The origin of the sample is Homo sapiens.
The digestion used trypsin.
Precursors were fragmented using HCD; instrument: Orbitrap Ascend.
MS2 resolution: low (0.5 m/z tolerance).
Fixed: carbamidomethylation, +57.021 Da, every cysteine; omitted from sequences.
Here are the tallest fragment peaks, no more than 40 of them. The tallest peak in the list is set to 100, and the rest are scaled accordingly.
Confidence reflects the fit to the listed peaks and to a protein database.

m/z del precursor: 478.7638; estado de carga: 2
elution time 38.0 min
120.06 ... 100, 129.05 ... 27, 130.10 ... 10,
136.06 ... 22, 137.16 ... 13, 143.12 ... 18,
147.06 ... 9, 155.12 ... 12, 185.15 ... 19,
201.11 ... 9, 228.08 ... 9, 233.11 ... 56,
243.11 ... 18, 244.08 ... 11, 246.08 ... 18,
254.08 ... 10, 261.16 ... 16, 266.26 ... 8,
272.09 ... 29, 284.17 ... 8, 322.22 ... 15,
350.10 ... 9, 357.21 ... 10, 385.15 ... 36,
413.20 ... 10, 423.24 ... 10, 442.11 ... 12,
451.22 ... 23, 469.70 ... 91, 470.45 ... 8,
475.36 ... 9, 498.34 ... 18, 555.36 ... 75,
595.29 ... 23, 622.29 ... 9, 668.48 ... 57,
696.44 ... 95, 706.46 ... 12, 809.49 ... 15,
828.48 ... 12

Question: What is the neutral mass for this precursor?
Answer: That works out to 955.513 Da: (m/z − 1.00728) × 2.

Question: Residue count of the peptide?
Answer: 8 amino acid residues.

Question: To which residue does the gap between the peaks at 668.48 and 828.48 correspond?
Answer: Gap: 160.00 | Match: cysteine (C) with carbamidomethylation | Residue mass: 160.03

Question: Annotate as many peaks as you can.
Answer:
y_1 +R[Label:13C(6)15N(4)] 185.15
y_4 +LLS 498.34
y_5 +G 555.36
y_6 +L 668.48
y_7 +C 828.48
b_4-17 442.11
a_2 261.16
b_2-17 or y_2 272.09
y_3 or b_3-17 385.15
parent-18^2+ 469.70
parent-17^2+ 470.45

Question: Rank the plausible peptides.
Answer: QCLGLLSR[Label:13C(6)15N(4)]
Confidence in the match: 99%

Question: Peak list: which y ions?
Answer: y1, y4, y5, y6 and y7.